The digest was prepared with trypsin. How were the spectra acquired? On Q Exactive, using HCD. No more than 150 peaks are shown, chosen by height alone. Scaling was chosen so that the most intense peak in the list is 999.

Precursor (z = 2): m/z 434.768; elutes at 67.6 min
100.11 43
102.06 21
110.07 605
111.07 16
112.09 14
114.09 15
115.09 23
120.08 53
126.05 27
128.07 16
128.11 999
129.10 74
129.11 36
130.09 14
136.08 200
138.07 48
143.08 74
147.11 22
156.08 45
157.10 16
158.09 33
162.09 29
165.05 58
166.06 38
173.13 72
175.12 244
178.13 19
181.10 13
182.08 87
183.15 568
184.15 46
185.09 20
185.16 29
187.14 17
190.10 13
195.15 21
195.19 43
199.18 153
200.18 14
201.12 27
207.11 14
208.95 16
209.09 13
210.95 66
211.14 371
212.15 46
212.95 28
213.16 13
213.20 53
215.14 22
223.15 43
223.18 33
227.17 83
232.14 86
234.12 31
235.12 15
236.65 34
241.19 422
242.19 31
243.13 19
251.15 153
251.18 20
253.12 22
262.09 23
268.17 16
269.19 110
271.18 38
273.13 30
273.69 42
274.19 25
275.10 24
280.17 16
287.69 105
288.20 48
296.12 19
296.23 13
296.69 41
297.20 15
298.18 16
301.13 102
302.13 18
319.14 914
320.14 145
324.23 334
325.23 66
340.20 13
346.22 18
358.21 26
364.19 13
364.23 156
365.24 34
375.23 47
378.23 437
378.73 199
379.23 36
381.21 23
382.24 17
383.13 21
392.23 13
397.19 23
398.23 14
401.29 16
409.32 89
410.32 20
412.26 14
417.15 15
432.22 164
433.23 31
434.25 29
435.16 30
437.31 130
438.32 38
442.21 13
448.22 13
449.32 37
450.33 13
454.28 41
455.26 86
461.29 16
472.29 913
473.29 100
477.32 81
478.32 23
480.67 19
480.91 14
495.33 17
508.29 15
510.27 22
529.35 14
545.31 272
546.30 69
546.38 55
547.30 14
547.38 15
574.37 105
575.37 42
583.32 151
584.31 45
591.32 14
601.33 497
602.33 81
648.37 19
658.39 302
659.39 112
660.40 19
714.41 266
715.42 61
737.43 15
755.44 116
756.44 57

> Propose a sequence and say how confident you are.
LPLQEIR
Certainty: 98%
Also possible: none

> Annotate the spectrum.
175.12  y(1)
288.20  y(2)
545.31  y(4)
658.39  y(5)
755.44  y(6)
378.23  y(6)^2+
211.14  b(2)
324.23  b(3)
158.09  y(1)-NH3
271.18  y(2)-NH3
737.43  y(6)-H2O
183.15  a(2)
296.23  a(3)
102.06  imm(E)
112.09  imm(R-NH3)
184.15  a(2) iso1
212.15  b(2) iso1
325.23  b(3) iso1
378.73  y(6)^2+ iso1
379.23  y(6)^2+ iso2
659.39  y(5) iso1
660.40  y(5) iso2
756.44  y(6) iso1

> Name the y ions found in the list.
y1, y2, y4, y5 and y6.

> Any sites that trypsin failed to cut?
The peptide contains none.

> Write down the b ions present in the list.
b2 and b3.